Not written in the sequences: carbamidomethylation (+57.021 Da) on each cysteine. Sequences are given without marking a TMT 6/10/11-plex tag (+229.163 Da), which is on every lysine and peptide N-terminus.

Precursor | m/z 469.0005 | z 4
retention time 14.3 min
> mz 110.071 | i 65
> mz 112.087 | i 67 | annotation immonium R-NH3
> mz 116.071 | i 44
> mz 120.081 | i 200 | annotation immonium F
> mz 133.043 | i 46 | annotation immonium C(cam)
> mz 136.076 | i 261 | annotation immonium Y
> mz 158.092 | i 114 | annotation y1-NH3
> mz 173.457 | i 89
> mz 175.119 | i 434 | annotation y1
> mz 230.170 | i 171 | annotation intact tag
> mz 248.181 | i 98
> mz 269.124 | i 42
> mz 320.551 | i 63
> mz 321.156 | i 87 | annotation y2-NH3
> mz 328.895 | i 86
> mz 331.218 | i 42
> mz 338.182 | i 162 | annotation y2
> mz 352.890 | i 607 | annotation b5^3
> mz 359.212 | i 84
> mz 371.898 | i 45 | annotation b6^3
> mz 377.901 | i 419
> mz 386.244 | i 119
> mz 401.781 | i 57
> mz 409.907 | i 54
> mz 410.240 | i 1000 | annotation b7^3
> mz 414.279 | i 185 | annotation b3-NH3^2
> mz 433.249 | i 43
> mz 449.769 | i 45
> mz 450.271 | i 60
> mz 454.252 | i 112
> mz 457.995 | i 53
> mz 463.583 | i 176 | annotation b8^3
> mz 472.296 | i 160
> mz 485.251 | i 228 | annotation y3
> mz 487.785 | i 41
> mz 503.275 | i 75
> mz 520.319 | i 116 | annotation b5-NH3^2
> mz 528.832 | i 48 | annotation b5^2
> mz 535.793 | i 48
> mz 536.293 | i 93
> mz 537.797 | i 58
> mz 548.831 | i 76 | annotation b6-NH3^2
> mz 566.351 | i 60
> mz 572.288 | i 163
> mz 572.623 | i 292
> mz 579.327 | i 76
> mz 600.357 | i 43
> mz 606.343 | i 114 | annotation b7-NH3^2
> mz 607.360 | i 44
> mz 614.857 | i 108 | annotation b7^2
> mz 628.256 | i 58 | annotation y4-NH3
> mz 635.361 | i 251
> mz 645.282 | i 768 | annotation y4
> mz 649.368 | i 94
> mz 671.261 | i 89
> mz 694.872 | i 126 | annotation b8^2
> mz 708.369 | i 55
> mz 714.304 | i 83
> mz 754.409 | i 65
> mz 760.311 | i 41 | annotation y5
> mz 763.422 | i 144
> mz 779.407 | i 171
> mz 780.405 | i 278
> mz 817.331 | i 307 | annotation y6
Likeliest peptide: KTRPDGN[Deamidated]CFYR (almost certain, 99%)
PTMs: deamidation on N7
Chemical formula: C76[13C]8H131N21[15N]2O23S
Intensity explained: 58%
Source protein: Ubiquitin thioesterase OTUB1 (OTUB1, Q96FW1)
Protein positions: 84-94
Organism: Homo sapiens
Neutral mass: 1871.973 Da
Residues the ladder does not order: K1-D5

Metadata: Source organism: Homo sapiens. Sperm proteins digested with trypsin; label-free LC-MS/MS proteomics and analysis of lysine modifications (trimethyl, butyryl, propionyl, malonyl). Sample conditions: material: sperm from semen; clinical group: normal. Enzyme used for proteolysis: trypsin. Tandem mass spectra were obtained on Orbitrap Fusion by means of HCD fragmentation.